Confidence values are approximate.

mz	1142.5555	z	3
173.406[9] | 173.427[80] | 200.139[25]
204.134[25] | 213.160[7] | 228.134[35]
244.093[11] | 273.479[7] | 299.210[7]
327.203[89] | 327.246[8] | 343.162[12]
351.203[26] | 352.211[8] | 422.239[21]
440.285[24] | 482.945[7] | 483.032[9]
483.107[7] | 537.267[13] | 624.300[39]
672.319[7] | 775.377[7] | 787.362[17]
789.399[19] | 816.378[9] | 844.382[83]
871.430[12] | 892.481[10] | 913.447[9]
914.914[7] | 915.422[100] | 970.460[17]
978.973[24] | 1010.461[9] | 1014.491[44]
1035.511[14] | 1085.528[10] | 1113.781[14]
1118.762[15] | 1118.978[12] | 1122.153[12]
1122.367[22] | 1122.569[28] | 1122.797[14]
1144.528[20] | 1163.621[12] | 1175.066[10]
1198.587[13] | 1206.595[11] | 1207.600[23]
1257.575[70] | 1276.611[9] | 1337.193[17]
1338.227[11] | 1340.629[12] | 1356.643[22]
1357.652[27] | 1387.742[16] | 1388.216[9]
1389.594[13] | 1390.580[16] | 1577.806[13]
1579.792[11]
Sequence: NLVIQPTHLM[+15.9949]DGLEYTDLVNEVAGYSDAFGK 0.99
Modified residues: oxidation on M10
Protein's organism: Enterocloster hominis
Order not shown by the fragments: N1-L2, Q5-M10, D11-E14, Y15-D17, N20-E21, G30-K31
Explained peaks: {"200.139": "a_2", "204.134": "y_2", "213.160": "internal LV", "228.134": "b_2", "244.093": "internal NE", "299.210": "a_3", "327.203": "b_3", "343.162": "internal VNE", "351.203": "y_3", "422.239": "y_4", "440.285": "b_4", "537.267": "y_5", "624.300": "y_6", "787.362": "y_7", "789.399": "b_14²⁺", "844.382": "y_8", "915.422": "y_9", "970.460": "b_17-NH3²⁺", "978.973": "b_17²⁺", "1014.491": "y_10", "1035.511": "b_18²⁺", "1163.621": "b_10", "1206.595": "b_21²⁺", "1257.575": "y_12", "1356.643": "y_13", "1357.652": "y_13 iso1", "1577.806": "b_14"}

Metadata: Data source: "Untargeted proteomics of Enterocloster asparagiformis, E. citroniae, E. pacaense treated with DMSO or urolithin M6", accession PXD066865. The proteins were cleaved with trypsin. For these measurements the instrument was Orbitrap Fusion.